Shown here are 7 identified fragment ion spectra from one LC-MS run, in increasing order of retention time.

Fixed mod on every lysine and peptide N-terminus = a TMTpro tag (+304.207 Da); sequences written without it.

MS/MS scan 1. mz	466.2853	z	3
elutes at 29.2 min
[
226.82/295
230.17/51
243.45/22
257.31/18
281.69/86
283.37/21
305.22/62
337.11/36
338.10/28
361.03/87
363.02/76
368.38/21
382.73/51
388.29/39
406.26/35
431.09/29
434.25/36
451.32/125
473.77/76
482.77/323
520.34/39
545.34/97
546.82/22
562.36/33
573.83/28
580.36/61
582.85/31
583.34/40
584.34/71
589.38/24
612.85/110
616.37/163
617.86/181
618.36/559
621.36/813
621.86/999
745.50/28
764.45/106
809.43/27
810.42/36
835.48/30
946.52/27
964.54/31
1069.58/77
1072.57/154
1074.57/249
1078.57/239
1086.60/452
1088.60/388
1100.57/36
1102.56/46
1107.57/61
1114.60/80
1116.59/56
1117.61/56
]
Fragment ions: {"b2(2+)": 281.69, "whole tag": 305.22, "y4(2+)": 382.73, "b1": 406.26, "y1": 451.32, "b6(2+)": 473.77, "b2-17": 545.34, "b2": 562.36, "y2": 580.36, "b3-17": 616.37, "y4": 764.45, "y5": 835.48, "b6": 946.52}
Best match: TRAPSEK
Conf.: fairly confident
Competing matches: none found
Mods: only the fixed ones
Precursor error: +0.7 ppm
Neutral mass: 1395.834 Da

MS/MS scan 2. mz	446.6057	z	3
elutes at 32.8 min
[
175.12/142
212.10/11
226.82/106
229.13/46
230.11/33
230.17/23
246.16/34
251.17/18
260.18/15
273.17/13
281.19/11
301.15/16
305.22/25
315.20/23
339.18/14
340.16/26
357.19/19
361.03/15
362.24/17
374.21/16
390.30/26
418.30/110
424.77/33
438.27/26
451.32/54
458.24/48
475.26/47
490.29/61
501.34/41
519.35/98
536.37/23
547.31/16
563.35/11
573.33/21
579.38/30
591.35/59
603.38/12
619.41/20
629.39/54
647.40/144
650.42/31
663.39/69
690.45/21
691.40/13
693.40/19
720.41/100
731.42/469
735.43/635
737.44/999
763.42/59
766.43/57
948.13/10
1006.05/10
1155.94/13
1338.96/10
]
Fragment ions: {"whole tag": 305.22, "b1": 362.24, "y1": 451.32, "b2": 490.29, "a3": 563.35, "b3-18": 573.33, "y2": 579.38, "b3": 591.35, "y3": 650.42}
Best match: GQTPAQK
Conf.: fairly confident
Competing matches: none found
Mods: only the fixed ones
Precursor error: -0.5 ppm
Neutral mass: 1336.795 Da

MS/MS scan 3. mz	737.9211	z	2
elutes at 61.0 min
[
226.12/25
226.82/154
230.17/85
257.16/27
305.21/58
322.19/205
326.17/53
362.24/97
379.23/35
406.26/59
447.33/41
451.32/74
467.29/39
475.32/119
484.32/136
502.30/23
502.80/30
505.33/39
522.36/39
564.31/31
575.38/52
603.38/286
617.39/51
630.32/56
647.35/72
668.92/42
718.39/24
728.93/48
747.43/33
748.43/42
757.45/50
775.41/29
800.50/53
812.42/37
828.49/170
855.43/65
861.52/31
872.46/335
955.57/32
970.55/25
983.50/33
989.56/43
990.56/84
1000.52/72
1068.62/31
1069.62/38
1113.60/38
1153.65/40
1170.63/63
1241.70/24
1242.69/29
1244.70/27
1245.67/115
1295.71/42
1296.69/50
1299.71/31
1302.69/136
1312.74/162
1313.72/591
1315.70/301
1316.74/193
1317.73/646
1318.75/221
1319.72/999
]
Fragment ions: {"internal-PGA": 226.12, "whole tag": 305.21, "y2": 322.19, "internal-PVE": 326.17, "b1": 362.24, "a2": 447.33, "b2": 475.32, "a3": 575.38, "b3": 603.38, "y5-17": 630.32, "y5": 647.35, "y6": 718.39, "b5": 757.45, "y7": 775.41, "a6": 800.50, "b6": 828.49, "y8-17": 855.43, "y8": 872.46, "y9-17": 983.50, "y9": 1000.52, "y10": 1113.60, "b9": 1153.65}
Best match: GLQPGAPVEFR
Conf.: confident
Competing matches: none found
Mods: only the fixed ones
Precursor error: +0.8 ppm
Neutral mass: 1473.828 Da

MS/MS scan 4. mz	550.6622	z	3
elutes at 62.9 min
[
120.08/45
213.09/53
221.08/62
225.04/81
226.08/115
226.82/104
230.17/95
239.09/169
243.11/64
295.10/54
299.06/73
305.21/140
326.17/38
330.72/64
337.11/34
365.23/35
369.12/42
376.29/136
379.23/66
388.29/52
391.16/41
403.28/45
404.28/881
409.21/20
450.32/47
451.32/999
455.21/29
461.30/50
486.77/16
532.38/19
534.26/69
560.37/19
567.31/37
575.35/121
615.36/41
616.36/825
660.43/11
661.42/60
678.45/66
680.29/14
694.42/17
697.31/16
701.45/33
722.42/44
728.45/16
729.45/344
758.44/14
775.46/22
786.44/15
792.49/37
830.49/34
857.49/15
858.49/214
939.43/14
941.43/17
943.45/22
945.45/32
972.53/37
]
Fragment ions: {"internal-PD": 213.09, "internal-NQ": 243.11, "whole tag": 305.21, "internal-PDL": 326.17, "a1": 376.29, "b1": 404.28, "y1": 451.32, "internal-PDLE": 455.21, "y2-18": 532.38, "b3": 616.36, "y3-18": 660.43, "y3-17": 661.42, "y3": 678.45, "internal-PDLENQ": 697.31, "a4": 701.45, "b4": 729.45, "y4-17": 775.46, "y4": 792.49, "a5": 830.49, "b5": 858.49, "b6": 972.53}
Best match: VPDLENQVK
Conf.: confident
Competing matches: none found
Mods: only the fixed ones
Precursor error: +0.2 ppm
Neutral mass: 1648.965 Da

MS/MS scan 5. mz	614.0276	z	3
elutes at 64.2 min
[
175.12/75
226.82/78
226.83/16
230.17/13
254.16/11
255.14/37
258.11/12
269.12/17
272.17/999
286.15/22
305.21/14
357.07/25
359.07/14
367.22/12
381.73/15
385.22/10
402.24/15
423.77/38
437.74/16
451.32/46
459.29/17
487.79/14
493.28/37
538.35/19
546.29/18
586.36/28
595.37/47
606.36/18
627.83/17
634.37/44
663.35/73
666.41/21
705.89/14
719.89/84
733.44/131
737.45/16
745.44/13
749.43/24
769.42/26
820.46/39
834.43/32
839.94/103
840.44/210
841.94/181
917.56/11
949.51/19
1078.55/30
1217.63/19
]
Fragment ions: {"whole tag": 305.21, "y1": 451.32, "y2": 538.35, "y3": 595.37, "b3": 634.37, "y4": 666.41, "b4": 733.44, "y5": 737.45, "b6": 917.56}
Best match: TDLVIAGEAAGSK
Conf.: fairly confident
Competing matches: none found
Mods: only the fixed ones
Precursor error: +0.6 ppm
Neutral mass: 1839.061 Da
Further peaks fit a co-eluting peptide: GMIREEAYALVQR/3 at m/z 614.01, with y1 175.12, y3 402.24, b2 493.28, y5 586.36, b3 606.36, y6 749.43, y7 820.46, y8 949.51, y9 1078.55

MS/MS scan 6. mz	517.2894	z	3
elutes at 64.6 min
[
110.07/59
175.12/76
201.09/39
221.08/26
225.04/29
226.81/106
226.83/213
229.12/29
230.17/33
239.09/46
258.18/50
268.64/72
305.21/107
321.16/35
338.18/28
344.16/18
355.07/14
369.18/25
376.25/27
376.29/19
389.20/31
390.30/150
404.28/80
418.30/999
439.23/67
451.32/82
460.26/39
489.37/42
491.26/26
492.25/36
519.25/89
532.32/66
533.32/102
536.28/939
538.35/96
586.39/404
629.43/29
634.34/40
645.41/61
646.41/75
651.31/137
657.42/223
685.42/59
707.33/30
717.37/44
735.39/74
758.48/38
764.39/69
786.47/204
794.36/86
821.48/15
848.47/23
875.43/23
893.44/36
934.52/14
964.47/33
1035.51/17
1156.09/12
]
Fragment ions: {"y1": 175.12, "internal-AE": 201.09, "internal-ID": 229.12, "y4(2+)": 268.64, "whole tag": 305.21, "y2-17": 321.16, "y2": 338.18, "internal-PAAE": 369.18, "a1": 390.30, "b1": 418.30, "y3": 439.23, "y4-17": 519.25, "y4": 536.28, "b3": 586.39, "a4": 629.43, "y5": 651.31, "b4": 657.42, "y6": 764.39, "b5": 786.47, "y7-18": 875.43, "y7": 893.44, "y8": 964.47, "y9": 1035.51}
Best match: LPAAEIDPTYR
Conf.: confident
Competing matches: none found
Mods: only the fixed ones
Precursor error: -0.6 ppm
Neutral mass: 1548.846 Da
Further peaks fit a co-eluting peptide: LDIISESSAASR/3 at m/z 518.29, with y5 491.26, b2 533.32, b3 646.41, y7 707.33, y8 794.36

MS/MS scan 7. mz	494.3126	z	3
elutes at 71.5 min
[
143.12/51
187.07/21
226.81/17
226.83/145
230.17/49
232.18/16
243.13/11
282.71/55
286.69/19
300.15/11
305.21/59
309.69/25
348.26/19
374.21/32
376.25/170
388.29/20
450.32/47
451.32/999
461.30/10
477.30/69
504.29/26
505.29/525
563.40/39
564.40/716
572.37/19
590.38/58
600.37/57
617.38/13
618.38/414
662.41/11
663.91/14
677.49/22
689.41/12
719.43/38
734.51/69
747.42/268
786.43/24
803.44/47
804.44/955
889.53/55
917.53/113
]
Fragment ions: {"internal-EG": 187.07, "internal-EL": 243.13, "y2(2+)": 282.71, "internal-LEG": 300.15, "whole tag": 305.21, "a1": 348.26, "b1": 376.25, "y1": 451.32, "a2": 477.30, "b2": 505.29, "y2": 564.40, "a3": 590.38, "b3-18": 600.37, "b3": 618.38, "y3": 677.49, "a4": 719.43, "y4": 734.51, "b4": 747.42, "b5-18": 786.43, "b5": 804.44, "a6": 889.53, "b6": 917.53}
Best match: AELEGIIK
Conf.: confident
Competing matches: none found
Mods: only the fixed ones
Precursor error: +0.1 ppm
Neutral mass: 1479.916 Da

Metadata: Digestion was done with trypsin. Tandem mass spectra were obtained on Orbitrap Fusion Lumos.